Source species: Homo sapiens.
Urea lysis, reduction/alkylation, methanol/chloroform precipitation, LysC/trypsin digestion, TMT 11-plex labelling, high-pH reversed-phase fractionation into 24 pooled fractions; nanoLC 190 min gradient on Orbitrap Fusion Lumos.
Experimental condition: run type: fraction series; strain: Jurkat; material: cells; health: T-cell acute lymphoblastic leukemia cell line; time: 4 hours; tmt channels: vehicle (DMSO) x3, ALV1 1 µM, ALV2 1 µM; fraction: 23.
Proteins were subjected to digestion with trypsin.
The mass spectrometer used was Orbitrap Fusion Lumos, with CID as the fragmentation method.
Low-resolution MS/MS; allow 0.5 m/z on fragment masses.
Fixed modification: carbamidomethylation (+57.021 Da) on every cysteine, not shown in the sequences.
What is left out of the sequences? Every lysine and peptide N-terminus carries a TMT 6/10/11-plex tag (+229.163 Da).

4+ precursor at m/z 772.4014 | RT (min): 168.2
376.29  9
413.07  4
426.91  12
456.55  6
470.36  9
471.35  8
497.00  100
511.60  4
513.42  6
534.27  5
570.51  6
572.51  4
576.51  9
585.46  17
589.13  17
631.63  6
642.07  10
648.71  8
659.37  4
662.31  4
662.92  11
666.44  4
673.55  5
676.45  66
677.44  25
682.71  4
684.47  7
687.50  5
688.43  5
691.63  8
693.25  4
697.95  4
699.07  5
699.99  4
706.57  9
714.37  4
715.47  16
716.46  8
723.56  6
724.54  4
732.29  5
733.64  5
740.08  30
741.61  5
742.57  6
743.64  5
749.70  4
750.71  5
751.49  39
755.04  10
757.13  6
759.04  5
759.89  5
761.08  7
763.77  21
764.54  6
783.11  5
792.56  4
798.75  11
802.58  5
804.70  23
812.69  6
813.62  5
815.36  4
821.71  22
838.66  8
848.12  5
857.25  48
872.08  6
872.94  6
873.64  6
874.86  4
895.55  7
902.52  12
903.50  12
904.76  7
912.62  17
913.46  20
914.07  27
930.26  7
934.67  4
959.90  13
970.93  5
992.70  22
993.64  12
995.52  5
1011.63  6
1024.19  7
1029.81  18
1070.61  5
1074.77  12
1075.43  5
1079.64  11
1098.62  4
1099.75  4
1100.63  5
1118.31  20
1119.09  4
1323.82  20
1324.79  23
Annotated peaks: y_6 (676.45); y_8 +HV (912.62); y_9 +V (1011.63); y_10 +S (1098.62); y_13++ +AIY (723.56); y_15++ +DD (838.66); y_17++ +LE (959.90); y_18++ +E (1024.19); y_19++ +T (1074.77); y_20++ +S (1118.31); b_4 (715.47); b_5++ +H (426.91); b_6++ +S (470.36); b_8++ +TE (585.46); b_9++ +L (642.07); b_10++ +E (706.57); b_12++ +DD (821.71); b_13++ +A (857.25); b_14++ +I (913.46); b_19+++ (804.70); b_16-H2O++ (1029.81); y_6 13C (677.44); b_4 13C (716.46)
Best match: LQPFHSTELEDDAIYSVHVPAGLYR
Certainty: 99%
Explained intensity: 36% | Backbone bonds with an ion: 14 of 24 | From protein: ARF GTPase-activating protein GIT1 (GIT1, Q9Y2X7)